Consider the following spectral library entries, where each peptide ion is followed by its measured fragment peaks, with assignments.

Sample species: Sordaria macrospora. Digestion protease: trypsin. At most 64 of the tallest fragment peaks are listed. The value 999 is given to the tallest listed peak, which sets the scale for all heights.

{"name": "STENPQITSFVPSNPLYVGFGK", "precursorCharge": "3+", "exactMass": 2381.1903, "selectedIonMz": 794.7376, "mz": [1178.617, 880.493, 994.536, 670.357, 408.224, 507.293, 770.375, 589.815, 226.119, 299.134, 1081.570, 771.401, 879.491, 1087.505, 281.124, 922.419, 940.433, 339.202, 657.278, 958.444, 1105.517, 1091.531, 1160.608, 432.245, 672.333, 753.333, 432.173, 318.143, 871.415, 185.092, 509.273, 422.240, 1204.567, 783.428, 189.086, 204.135, 752.358, 374.207, 171.076, 626.398, 1161.583, 656.335, 754.370, 314.171, 300.120, 640.257, 654.329, 244.092, 677.362, 336.156, 167.079, 701.343, 340.162, 211.144, 674.350, 183.150, 853.400, 1277.670, 461.717, 481.279, 235.108, 492.243, 1070.473, 453.248], "abundance": [999, 529, 177, 160, 153, 137, 135, 134, 116, 113, 105, 104, 103, 96, 93, 89, 88, 84, 82, 78, 75, 68, 65, 65, 65, 60, 60, 59, 59, 58, 58, 55, 52, 49, 47, 47, 46, 46, 42, 42, 42, 42, 39, 38, 37, 36, 34, 34, 33, 33, 32, 31, 31, 31, 30, 29, 29, 29, 27, 27, 25, 25, 25, 25], "ann": ["y11+", "y8+", "y9+", "y6+", "y4+", "y5+", "b7+", "y11++", "int PQ", "int PSN", "y10+", "", "", "b10-H2O+", "int PSN-H2O", "", "b9-H2O+", "int PQI", "b6+", "b9+", "b10+", "", "y11-H2O+", "", "int PSNPLY", "b7-NH3+", "b4+", "int TSF-H2O", "b8+", "int PS", "int PSNPL", "", "b11+", "y7+", "b2+", "y2+", "b7-H2O+", "int PLY", "b2-H2O+", "", "y11-NH3+", "", "", "", "b3-H2O+", "b6-NH3+", "", "int EN", "int PLYVGF", "int TSF", "", "", "int NPQ", "int PL", "int PQITSF", "int PL-CO", "b8-H2O+", "y12+", "", "", "int SF", "", "", "int NPQI"]}
Assignment confidence: 99%

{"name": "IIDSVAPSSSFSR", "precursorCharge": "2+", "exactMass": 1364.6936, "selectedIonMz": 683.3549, "mz": [838.403, 767.369, 1139.535, 199.180, 1024.504, 227.175, 937.475, 397.207, 411.223, 185.165, 342.202, 284.123, 373.172, 1135.480, 302.135, 429.235, 1071.470, 486.257, 415.218, 510.293, 298.140, 500.311, 468.245, 749.354, 213.159, 820.388, 670.317, 1121.515, 175.119, 821.379, 750.343, 258.146, 316.153, 355.161, 528.302, 1252.609, 185.129, 282.182, 203.067, 187.108, 229.118, 482.299, 129.102, 281.223, 369.214, 253.228, 240.134, 120.081, 353.219, 401.238, 583.281, 995.401, 458.259, 159.112, 384.198, 136.077, 371.226], "abundance": [999, 998, 615, 481, 226, 206, 154, 132, 128, 119, 115, 111, 108, 91, 74, 73, 68, 66, 59, 57, 44, 41, 41, 39, 36, 35, 35, 34, 34, 33, 31, 30, 30, 29, 28, 28, 27, 25, 22, 20, 20, 20, 20, 20, 19, 17, 17, 16, 16, 15, 12, 12, 11, 10, 10, 10, 10], "ann": ["y8+", "y7+", "y11+", "a2+", "y10+", "b2+", "y9+", "", "b4-H2O+", "", "b3+", "int DSV-H2O", "int DSVA", "", "int DSV", "b4+", "", "", "int IDSV", "b5-H2O+", "int IDS-H2O", "a5+", "", "y7-H2O+", "", "y8-H2O+", "y6+", "y11-H2O+", "y1+", "y8-NH3+", "y7-NH3+", "int SVA", "int IDS", "", "b5+", "y12+", "", "", "int DS", "int SV", "int ID", "", "", "", "", "", "int SVA-H2O", "imm(F)", "", "a4+", "y5+", "", "", "int SV-CO", "", "", ""]}
Assignment confidence: 99%